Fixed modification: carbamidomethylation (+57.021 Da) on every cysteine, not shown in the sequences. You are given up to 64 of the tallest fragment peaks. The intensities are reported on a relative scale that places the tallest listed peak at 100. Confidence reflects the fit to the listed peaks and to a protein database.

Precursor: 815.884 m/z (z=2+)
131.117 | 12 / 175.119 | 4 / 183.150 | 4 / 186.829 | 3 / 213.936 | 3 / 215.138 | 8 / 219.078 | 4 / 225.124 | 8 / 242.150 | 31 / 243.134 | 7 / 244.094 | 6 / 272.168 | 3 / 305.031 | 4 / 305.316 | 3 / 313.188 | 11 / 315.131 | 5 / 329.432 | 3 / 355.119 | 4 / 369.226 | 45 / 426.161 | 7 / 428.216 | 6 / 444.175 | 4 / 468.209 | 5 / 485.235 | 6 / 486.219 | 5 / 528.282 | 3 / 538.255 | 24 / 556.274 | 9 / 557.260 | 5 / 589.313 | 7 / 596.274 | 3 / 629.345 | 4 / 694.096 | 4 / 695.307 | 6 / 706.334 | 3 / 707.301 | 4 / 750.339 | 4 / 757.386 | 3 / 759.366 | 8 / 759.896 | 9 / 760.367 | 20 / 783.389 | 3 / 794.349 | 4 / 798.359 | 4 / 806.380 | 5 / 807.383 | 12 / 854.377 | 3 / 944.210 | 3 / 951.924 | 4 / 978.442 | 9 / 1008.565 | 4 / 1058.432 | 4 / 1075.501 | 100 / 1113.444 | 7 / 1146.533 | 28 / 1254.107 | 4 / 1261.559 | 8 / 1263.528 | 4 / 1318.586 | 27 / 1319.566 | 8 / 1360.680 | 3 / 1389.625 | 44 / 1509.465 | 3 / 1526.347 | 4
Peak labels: y1 = 175.119 | y2 = 272.168 | y3 = 369.226 | y5 = 589.313 | y7 = 760.367 | y9 = 978.442 | y10 = 1075.501 | y10++ = 538.255 | y11 = 1146.533 | y12 = 1261.559 | y13 = 1318.586 | y14 = 1389.625 | y14++ = 695.307 | b2 = 242.150 | b3 = 313.188 | b5 = 485.235 | b6 = 556.274 | y15-H2O++ = 750.339 | b2-NH3 = 225.124 | b5-NH3 = 468.209 | b9-NH3 = 854.377 | precursor-NH3++ = 807.383 | int. SM = 219.078 | int. AGD = 244.094 | int. AGDA = 315.131
Best candidate: LQAGDAPSMGNGYPPR
How sure: very strong, 99%
Theoretical neutral mass: 1629.7569 Da; Matched intensity: 70%; Measured neutral mass: 1629.753 Da

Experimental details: Sample details: run type: standard. Spectra were acquired by HCD fragmentation. Origin: chemical peptide synthesis.